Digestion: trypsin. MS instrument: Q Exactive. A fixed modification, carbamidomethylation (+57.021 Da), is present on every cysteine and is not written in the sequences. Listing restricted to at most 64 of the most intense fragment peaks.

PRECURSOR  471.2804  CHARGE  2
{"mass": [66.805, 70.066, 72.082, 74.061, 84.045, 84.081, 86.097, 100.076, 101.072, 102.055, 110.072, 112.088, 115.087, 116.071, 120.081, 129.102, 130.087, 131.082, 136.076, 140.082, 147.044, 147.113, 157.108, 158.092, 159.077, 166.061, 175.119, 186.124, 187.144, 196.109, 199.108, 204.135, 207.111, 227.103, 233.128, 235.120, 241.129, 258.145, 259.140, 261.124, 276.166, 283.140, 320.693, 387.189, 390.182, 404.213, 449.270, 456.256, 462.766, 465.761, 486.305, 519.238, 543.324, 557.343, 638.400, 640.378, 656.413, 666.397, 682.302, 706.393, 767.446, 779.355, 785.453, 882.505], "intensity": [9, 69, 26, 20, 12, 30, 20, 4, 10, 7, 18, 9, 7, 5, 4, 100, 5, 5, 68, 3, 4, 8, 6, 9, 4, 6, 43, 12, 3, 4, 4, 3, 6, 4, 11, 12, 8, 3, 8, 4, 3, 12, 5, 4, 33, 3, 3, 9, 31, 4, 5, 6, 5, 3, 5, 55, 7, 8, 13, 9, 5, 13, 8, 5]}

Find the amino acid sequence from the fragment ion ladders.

With a charge of 2+, the precursor at m/z 471.2804 amounts to 940.546 Da as a neutral molecule.

y series | from C-terminus | start H2O + H+ (19.018):
y1 175.119: +156.101 = R
y2 276.166: +101.047 = T
y4 486.305: +210.139 = a gap that could be L/I + P
y5 557.343: +71.038 = A
y6 656.413: +99.070 = V
y7 785.453: +129.040 = E
Interval from the last y ion to the full peptide (MH+): 156.10 = R

b ions in order from the N-terminus, measured from a proton (1.007):
b 456.256: +455.249 = a stretch that the mass alone does not identify
b 666.397: +210.141 = a gap that could be L/I + P
b 767.446: +101.049 = T
Whole peptide (MH+, less water) minus the last b ion: 156.10 = R

Combined: REVA(210.141 Da)TR. These steps give only the mass of each gap.

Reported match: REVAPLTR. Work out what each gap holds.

- PL: calculated 210.137, observed 210.141
Total: 940.545 Da calculated, 940.546 Da from the precursor.

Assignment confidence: high, 99%
Peak assignments:
Imm-P: 70.066
Imm-V: 72.082
Imm-T: 74.061
Imm-E-H2O: 84.045
Imm-L/I: 86.097
Imm-E: 102.055
Imm-R-NH3: 112.088
y1-H2O: 157.108
y1-NH3: 158.092
y1: 175.119
y2-NH3: 259.140
y2: 276.166
b4: 456.256
precursor-NH3 2+: 462.766
y4: 486.305
y5: 557.343
y6-H2O: 638.400
y6: 656.413
b6: 666.397
b7: 767.446
y7: 785.453